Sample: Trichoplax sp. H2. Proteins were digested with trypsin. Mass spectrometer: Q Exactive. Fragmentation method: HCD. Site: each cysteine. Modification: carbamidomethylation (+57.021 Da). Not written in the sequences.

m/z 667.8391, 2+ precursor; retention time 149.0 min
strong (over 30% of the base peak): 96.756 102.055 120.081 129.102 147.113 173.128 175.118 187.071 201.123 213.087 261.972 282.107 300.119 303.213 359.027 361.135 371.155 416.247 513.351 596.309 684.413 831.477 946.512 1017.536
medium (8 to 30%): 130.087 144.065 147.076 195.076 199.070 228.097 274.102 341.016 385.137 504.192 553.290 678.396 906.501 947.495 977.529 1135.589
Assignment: [Acetyl]-TSSADFGNPLRK
Confidence: 99%
Runners-up: nothing close
Modified residues: acetylation on the N-terminus
Molecular formula: C57H91N17O20
Explained intensity: 58%
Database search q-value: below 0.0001
Protein: Rab6 (TRIADDRAFT_24643, B3RUC8)
Measured neutral mass: 1333.664 Da
Order not fixed by the main ion series: G7-N8, P9-L10
Assigned peaks: {"120.08": "Imm-F", "129.10": "y1-H2O", "130.09": "y1-NH3", "144.07": "b1", "147.11": "y1", "187.07": "internal AD", "213.09": "b2-H2O", "274.10": "internal SAD", "300.12": "b3-H2O", "303.21": "y2", "361.14": "internal SSAD", "371.16": "b4-H2O", "416.25": "y7²⁺", "504.19": "b5", "513.35": "y4", "596.31": "y11²⁺", "684.41": "y6", "831.48": "y7", "946.51": "y8", "1017.54": "y9"}